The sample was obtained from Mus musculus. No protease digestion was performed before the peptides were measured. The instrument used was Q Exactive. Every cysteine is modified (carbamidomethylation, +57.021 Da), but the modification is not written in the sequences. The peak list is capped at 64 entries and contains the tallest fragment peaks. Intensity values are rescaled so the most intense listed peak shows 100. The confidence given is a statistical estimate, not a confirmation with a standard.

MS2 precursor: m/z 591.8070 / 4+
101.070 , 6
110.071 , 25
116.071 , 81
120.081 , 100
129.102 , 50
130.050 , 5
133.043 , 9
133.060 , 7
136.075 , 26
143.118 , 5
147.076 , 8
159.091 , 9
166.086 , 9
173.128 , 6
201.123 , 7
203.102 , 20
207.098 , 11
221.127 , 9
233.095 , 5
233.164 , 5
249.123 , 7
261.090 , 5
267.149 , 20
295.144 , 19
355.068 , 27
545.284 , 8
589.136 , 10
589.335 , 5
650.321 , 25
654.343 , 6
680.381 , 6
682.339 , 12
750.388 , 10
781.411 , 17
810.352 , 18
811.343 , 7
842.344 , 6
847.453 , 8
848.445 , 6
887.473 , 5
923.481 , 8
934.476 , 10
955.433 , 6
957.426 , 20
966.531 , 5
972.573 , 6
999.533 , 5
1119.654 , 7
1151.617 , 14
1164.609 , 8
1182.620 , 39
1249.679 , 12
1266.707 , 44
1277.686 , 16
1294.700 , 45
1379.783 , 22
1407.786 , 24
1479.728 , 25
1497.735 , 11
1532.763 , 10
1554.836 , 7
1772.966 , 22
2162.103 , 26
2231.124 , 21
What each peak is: H immonium 110.071, y1 116.071, F immonium 120.081, C(cam) immonium 133.043, y2 203.102, a2 267.149, b2 295.144, b4 545.284, y6 650.321, b5 682.339, b19^3 750.388, b6 781.411, y7 810.352, y8 957.426, a11 1266.707, b11-NH3 1277.686, b11 1294.700, a12 1379.783, b12 1407.786, b13 1554.836, b18 2162.103, b19-H2O 2231.124
Ranked matches:
* FFIHHVKTNGILFCGRFSSP	99%
PTMs: only the fixed ones
Formula: C111H162N30O26S
Precursor mass error: -0.4 ppm
Backbone bonds with an ion: 10 of 19
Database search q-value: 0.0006
Precursor neutral mass: 2363.199 Da